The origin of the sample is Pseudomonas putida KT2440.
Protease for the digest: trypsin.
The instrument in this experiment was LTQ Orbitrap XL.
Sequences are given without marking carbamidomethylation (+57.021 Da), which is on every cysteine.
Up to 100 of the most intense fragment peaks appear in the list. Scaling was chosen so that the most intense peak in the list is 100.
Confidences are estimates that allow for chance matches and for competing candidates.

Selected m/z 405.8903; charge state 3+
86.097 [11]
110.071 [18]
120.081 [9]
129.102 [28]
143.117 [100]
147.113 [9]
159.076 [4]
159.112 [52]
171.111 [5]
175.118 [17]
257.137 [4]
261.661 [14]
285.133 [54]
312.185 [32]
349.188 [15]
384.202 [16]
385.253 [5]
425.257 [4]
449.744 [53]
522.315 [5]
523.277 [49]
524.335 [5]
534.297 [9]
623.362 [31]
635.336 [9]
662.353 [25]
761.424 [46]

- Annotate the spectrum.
  m/z 110.071: immonium H
m/z 120.081: immonium F
m/z 143.117: a2
m/z 171.111: b2
m/z 175.118: y1
m/z 257.137: internal FH-CO
m/z 285.133: internal FH
m/z 349.188: y9(3+)
m/z 384.202: internal VFH
m/z 449.744: y8(2+)
m/z 523.277: y9(2+)
m/z 534.297: y5
m/z 662.353: y6
m/z 761.424: y7

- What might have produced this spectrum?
  1. AVFHVQSSGKR, 99%